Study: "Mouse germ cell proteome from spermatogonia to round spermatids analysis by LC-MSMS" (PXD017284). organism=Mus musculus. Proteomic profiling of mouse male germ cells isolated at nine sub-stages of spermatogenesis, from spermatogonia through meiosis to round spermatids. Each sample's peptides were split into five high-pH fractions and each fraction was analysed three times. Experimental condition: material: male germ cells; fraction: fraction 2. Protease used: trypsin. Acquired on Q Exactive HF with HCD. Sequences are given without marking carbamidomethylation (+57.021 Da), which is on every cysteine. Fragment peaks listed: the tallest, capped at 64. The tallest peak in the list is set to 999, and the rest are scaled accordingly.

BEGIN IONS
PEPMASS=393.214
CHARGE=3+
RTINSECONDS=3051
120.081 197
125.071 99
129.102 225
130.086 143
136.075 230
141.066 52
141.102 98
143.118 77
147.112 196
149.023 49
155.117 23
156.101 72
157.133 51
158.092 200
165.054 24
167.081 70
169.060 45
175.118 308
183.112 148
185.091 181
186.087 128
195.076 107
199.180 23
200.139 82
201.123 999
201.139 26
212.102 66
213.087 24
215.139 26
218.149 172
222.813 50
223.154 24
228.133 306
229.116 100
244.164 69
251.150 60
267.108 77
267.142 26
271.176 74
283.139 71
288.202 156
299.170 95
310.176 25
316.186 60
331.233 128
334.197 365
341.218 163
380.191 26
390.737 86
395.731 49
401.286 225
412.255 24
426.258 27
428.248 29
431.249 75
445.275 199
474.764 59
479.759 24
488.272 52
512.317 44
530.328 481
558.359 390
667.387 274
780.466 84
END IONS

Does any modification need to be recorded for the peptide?
No, none.

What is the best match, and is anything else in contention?
1. DPNALHEILR (99%)

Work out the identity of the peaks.
* 158.09 = y1-NH3+
* 175.12 = y1+
* 185.09 = a2+
* 195.08 = b2-H2O+
* 213.09 = b2+
* 271.18 = y2-NH3+
* 283.14 = internal PNA
* 288.20 = y2+
* 299.17 = internal NAL
* 334.20 = y5++
* 380.19 = internal LHE
* 390.74 = y6++
* 401.29 = y3+
* 426.26 = y7++
* 474.76 = y8-NH3++
* 512.32 = y4-H2O+
* 530.33 = y4+
* 667.39 = y5+
* 780.47 = y6+

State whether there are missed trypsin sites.
None present.

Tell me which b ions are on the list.
b2.

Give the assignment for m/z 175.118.
Peak m/z 175.118 -> y1+: the last residue (R), charge 1+.

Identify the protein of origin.
Cell cycle checkpoint protein RAD17 (Rad17, Q6NXW6), residues 234 to 243.